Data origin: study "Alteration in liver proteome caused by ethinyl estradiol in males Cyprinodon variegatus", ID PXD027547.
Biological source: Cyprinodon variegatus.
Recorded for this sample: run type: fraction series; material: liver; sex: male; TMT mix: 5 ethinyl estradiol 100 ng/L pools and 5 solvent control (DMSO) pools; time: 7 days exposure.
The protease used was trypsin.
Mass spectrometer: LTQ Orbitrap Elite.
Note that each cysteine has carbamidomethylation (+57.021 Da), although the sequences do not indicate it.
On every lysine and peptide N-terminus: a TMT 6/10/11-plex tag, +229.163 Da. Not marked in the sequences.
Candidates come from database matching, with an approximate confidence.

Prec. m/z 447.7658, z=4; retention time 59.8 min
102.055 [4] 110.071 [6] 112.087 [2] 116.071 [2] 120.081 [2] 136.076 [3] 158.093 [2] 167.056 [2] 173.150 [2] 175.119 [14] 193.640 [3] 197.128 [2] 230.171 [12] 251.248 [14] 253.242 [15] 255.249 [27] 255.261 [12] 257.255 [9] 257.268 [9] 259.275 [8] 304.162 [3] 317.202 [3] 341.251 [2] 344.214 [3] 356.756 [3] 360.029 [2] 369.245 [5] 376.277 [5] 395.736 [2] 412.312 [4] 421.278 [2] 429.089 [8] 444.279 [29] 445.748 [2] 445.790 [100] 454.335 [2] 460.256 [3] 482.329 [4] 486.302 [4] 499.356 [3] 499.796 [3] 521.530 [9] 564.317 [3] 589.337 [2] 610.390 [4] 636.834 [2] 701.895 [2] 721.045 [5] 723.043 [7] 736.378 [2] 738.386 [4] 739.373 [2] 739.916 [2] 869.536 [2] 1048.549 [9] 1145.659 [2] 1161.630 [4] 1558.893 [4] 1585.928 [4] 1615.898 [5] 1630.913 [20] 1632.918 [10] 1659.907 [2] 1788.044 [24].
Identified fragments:
175.119	y1 +R
304.162	y2 +E
395.736	y4²⁺ +EK
460.256	y5²⁺ +E
1048.549	y6 +E
1161.630	y7 +I
701.895	y9²⁺ +LQ
193.640	b1²⁺ +R
499.356	b2 +L
869.536	b5 +QIE
499.796	b6²⁺ +E
564.317	b7²⁺ +E
158.093	y1-NH3
636.834	y8-NH3²⁺
482.329	b2-NH3
610.390	b3-NH3
1788.044	parent
102.055	immonium E
112.087	immonium R-NH3
230.171	whole tag
Hits:
  RLQIEEEKER | 90%
Formula: C71[13C]8H136N20[15N]2O24
Calculated monoisotopic mass: 1787.0307 Da
Share of listed intensity explained: 22%
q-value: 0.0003
Organism: Cyprinodon variegatus
Observed mass: 1787.034 Da
Order not shown by the fragments: none